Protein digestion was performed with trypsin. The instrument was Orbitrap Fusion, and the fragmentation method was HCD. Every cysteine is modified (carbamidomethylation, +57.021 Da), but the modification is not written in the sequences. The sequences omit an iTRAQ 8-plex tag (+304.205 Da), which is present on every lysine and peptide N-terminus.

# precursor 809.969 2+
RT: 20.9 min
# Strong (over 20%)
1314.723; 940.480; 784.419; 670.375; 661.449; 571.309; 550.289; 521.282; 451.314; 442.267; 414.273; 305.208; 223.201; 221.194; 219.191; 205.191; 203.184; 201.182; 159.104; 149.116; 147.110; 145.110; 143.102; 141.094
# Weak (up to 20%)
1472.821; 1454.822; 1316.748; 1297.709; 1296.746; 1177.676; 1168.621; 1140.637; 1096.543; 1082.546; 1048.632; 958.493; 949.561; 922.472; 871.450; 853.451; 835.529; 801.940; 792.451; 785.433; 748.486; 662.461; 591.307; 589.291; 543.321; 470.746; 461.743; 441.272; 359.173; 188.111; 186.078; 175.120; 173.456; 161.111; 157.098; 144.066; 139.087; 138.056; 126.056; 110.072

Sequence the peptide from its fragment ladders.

The precursor m/z of 809.969 at charge 2+ translates to a neutral mass of 1617.923 Da.

y series, read from the C-terminus, beginning at water plus a proton (19.018):
y1 451.314: +432.296 = K(+304.21)
y3 661.449: +210.135 = a gap consistent with L/I + P
y4 748.486: +87.037 = S
y5 835.529: +87.043 = S
y6 949.561: +114.032 = N
y7 1048.632: +99.071 = V
y8 1177.676: +129.044 = E
Spacing between the final y ion and MH+: 441.25 = H with the terminal +304.21

b series (read from the N-terminus; start 1.007, a proton):
b1 442.267: +441.260 = H with the terminal +304.21
b2 571.309: +129.042 = E
b3 670.375: +99.066 = V
b4 784.419: +114.044 = N
b5 871.450: +87.031 = S
b6 958.493: +87.043 = S
b8 1168.621: +210.128 = a gap consistent with L/I + P
Delta mass, final b ion to full peptide (MH+ minus water): 432.30 = K(+304.21)

Partial sequence: HEVNSS[gap 210.128]K.

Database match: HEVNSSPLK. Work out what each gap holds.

PL accounts for the 210.128 gap (calc. 210.137).
The peptide's calculated mass is 1617.930 Da.

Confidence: 99%
Fragment assignments: 451.314 y1 | 661.449 y3 | 748.486 y4 | 835.529 y5 | 949.561 y6 | 1048.632 y7 | 1177.676 y8 | 442.267 b1 | 571.309 b2 | 670.375 b3 | 784.419 b4 | 871.450 b5 | 958.493 b6 | 1168.621 b8 | 853.451 b5-H2O | 940.480 b6-H2O | 470.746 b6-H2O(2+) | 414.273 a1 | 543.321 a2 | 110.072 imm H | 305.208 whole tag